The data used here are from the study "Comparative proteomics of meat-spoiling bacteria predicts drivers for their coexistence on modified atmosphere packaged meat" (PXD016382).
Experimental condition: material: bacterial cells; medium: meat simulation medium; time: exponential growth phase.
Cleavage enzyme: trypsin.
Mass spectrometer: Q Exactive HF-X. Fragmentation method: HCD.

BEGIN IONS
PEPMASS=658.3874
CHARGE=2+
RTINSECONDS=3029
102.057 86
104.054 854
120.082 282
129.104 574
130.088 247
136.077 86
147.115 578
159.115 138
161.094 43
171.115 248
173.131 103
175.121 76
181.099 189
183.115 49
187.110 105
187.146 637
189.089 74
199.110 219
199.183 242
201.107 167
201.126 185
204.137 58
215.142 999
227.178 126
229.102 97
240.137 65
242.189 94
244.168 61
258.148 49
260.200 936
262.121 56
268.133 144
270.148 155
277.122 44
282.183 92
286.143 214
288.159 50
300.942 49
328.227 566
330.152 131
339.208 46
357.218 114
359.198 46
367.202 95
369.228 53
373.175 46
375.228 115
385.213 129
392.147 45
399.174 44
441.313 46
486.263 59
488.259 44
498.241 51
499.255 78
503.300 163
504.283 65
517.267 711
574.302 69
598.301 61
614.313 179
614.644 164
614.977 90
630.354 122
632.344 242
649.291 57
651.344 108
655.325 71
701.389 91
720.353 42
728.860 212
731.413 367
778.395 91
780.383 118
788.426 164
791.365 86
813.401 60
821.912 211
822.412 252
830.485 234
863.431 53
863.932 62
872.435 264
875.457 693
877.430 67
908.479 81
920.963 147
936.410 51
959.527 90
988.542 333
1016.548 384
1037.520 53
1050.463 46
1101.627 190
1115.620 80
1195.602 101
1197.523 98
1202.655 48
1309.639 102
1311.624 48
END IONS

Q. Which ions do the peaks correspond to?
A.
147.115	y1 +K
204.137	y2 +G
517.267	y5 +PSE
630.354	y6 +L
701.389	y7 +A
788.426	y8 +S
875.457	y9 +S
988.542	y10 +I
1101.627	y11 +L
215.142	b2 +TL
328.227	b3 +L
441.313	b4 +I
129.104	y1-H2O
130.088	y1-NH3
187.110	y2-NH3
499.255	y5-H2O
486.263	y10-NH3^2+
187.146	a2
270.148	int ISS-H2O
282.183	int ALP
288.159	int ISS
359.198	int ISSA
102.057	Imm-E

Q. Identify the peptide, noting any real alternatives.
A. TLLISSALPSEGK
Reliability: 99%
Further peaks fit a co-eluting peptide: LSVGEVVEGTVAR, charge 2, m/z 658.37; its peaks: y1 175.121, b2 201.126, b4 357.218, y5 503.300, y6 632.344, y7 731.413, y8 830.485, y9 959.527, y10 1016.548, y11 1115.620, y12 1202.655